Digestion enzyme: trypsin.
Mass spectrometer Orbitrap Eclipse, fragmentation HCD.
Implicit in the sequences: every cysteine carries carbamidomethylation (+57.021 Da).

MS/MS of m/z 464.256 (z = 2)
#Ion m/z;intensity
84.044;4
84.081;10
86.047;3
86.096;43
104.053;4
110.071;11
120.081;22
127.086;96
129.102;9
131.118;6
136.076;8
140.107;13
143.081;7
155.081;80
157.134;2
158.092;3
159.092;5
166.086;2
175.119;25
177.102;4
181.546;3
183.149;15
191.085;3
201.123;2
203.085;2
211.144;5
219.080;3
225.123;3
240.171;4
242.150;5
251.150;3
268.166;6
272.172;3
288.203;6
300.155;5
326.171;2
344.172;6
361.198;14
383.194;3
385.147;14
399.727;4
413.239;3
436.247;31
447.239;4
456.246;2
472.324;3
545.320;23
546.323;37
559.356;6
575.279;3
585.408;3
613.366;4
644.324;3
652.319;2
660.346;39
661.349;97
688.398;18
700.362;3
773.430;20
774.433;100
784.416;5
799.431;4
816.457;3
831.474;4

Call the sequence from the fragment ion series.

At charge 2+, a precursor m/z of 464.256 gives a neutral mass of 926.497 Da.

y ions in order from the C-terminus, measured from water plus a proton (19.018):
y1 175.119: +156.101 = R
y2 361.198: +186.079 = W
y ion 545.320: +184.122 = a gap consistent with A + L/I
y ion 660.346: +115.026 = D
y ion 773.430: +113.084 = L/I
From the last y ion to the intact peptide (MH+): 154.07 = a gap consistent with G + P

b series read N-terminus first; origin at a proton (1.007):
b2 155.081: +154.074 = a gap consistent with G + P
b3 268.166: +113.085 = L/I
b4 383.194: +115.028 = D
From the final b ion to the whole peptide (MH+ minus water): 526.30 = an open gap

From these steps alone: [154.074]LD[184.122]WR. L = Leu or Ile.

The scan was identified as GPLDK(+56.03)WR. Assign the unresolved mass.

GP accounts for the 154.074 gap (calc. 154.074).
K(+56.03) accounts for the 184.122 gap (calc. 184.121).
Its calculated mass is 926.497 Da, and the precursor gives 926.497.

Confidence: highly likely, 90%
Labelled peaks:
86.10,Imm-L/I
127.09,a2
155.08,b2
158.09,y1-NH3
159.09,Imm-W
175.12,y1
183.15,internal PL-CO
211.14,internal PL
240.17,a3
268.17,b3
300.16,internal DK(+56.03)
326.17,internal PLD
344.17,y2-NH3
361.20,y2
383.19,b4
413.24,internal LDK(+56.03)
545.32,y3
660.35,y4
773.43,y5